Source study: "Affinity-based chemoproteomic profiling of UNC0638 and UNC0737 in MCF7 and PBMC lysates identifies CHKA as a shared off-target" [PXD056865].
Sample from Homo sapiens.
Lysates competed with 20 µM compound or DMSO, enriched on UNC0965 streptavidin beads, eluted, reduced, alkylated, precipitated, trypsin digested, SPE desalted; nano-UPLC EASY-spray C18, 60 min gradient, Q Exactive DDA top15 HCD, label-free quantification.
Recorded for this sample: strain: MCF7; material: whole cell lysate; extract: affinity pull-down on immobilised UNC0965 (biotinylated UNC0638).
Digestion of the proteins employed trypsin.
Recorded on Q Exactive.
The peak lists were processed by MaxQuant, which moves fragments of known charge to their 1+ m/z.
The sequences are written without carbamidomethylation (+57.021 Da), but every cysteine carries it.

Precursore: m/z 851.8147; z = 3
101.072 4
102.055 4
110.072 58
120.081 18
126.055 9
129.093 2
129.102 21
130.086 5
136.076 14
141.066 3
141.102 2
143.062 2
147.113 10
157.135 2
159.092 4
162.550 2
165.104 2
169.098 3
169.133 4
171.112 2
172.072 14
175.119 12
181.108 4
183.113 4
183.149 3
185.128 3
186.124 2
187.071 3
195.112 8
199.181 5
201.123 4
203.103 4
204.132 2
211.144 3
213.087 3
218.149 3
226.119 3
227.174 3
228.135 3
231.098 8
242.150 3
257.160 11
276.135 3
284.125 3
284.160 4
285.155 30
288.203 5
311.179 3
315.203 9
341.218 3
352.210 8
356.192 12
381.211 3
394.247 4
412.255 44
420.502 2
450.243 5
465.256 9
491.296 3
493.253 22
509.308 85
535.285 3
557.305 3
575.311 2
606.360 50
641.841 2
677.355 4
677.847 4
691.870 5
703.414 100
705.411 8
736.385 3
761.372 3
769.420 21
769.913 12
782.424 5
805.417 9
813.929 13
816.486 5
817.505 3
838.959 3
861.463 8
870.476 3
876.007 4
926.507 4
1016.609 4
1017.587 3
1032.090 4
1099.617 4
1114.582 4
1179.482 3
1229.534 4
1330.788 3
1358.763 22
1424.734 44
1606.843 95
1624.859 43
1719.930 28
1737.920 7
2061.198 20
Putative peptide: [Carbamyl]-GALAHPGRPPPTSAALSLLPPPPPAK (0.90)
Mods: carbamylation on the N-terminus; Elemental formula: C117H189N33O31; Calculated mass: 2552.4227 Da; Explained intensity: 74%; Bond coverage: 18 of 25; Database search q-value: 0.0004; From protein: Isoform 3 of Protein Wiz (WIZ, O95785-3); Observed mass: 2552.422 Da
Matched peaks: 110.07 = Imm-H | 129.10 = y1-H2O | 130.09 = y1-NH3 | 141.10 = internal PA-CO | 147.11 = y1 | 157.14 = internal AL-CO | 169.10 = internal PA | 172.07 = b2 | 183.15 = internal LP-CO | 185.13 = internal AL | 195.11 = internal PP | 199.18 = internal LL-CO | 201.12 = y2-NH3 | 211.14 = internal LP | 218.15 = y2 | 227.17 = internal LL | 257.16 = a3 | 285.16 = b3 | 315.20 = y3 | 352.21 = y7^2 | 356.19 = b4 | 394.25 = y4-H2O | 412.26 = y4 | 465.26 = a5 | 493.25 = b5 | 509.31 = y5 | 557.31 = internal PPPPPA | 606.36 = y6 | 641.84 = b13^2 | 677.36 = b14^2 | 703.41 = y7 | 769.42 = b16^2 | 816.49 = y8 | 876.01 = y18^2 | 1016.61 = y10 | 1099.62 = y22^2 | 1424.73 = b15 | 1606.84 = b17-H2O | 1624.86 = b17 | 1719.93 = b18-H2O | 1737.92 = b18 | 2061.20 = y21